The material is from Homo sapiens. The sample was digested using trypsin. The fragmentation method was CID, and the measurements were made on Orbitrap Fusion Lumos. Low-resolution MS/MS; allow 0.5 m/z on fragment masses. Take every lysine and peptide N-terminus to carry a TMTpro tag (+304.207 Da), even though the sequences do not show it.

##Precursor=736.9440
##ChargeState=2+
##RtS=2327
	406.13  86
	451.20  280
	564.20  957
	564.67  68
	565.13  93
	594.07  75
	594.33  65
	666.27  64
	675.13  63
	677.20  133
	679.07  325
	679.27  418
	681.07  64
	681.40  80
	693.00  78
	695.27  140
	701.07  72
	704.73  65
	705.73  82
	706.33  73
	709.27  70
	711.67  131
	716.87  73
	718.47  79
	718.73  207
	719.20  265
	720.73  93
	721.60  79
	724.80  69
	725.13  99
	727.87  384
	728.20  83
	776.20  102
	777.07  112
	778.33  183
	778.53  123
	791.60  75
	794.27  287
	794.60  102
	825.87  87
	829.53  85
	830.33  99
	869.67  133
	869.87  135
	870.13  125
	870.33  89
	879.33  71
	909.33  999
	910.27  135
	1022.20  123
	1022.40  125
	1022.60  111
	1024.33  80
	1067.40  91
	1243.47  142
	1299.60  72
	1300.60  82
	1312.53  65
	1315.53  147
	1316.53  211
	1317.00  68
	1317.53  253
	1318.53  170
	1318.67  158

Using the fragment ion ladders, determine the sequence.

Charge 2+ and m/z 736.9440 put the neutral mass of the precursor at 1471.873 Da.

From the C-terminus, the y series, with water plus one proton (19.018) as its origin:
y1 451.20: +432.18 = K(+304.21)
y2 564.20: +113.00 = L/I
y3 679.27: +115.07 = D
y4 778.33: +99.06 = V
y5 879.33: +101.00 = T
y7 1067.40: +188.07 = a gap that may be G + M, or S + T (this step gives no order)
What remains between the final y ion and the whole peptide (MH+)? 405.48 = T with the terminal +304.21

Stepping through the b ions from the N-terminus, beginning from a proton (1.007):
b1 406.13: +405.12 = T with the terminal +304.21
b3 594.07: +187.94 = a gap that may be G + M, or S + T (this step gives no order)
b4 695.27: +101.20 = T
b5 794.27: +99.00 = V
b6 909.33: +115.06 = D
b7 1022.40: +113.07 = L/I
From the last b ion to the whole peptide (MH+ - H2O): 432.47 = K(+304.21)

Sequence with mass gaps: T(187.94 Da)TVDLK. I and L are not distinguished.

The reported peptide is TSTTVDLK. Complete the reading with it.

- ST: calculated 188.080, observed 187.94
Whole peptide: calculated 1471.874 Da, measured 1471.873.

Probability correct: 99%
Explained peaks:
| m/z | ion |
|---|---|
| 406.13 | b1 |
| 451.20 | y1 |
| 564.20 | y2 |
| 594.07 | b3 |
| 677.20 | b4-H2O |
| 679.27 | y3 |
| 695.27 | b4 |
| 727.87 | parent-H2O++ |
| 776.20 | b5-H2O |
| 778.33 | y4 |
| 794.27 | b5 |
| 879.33 | y5 |
| 909.33 | b6 |
| 910.27 | b6 isotope |
| 1022.40 | b7 |
| 1067.40 | y7 |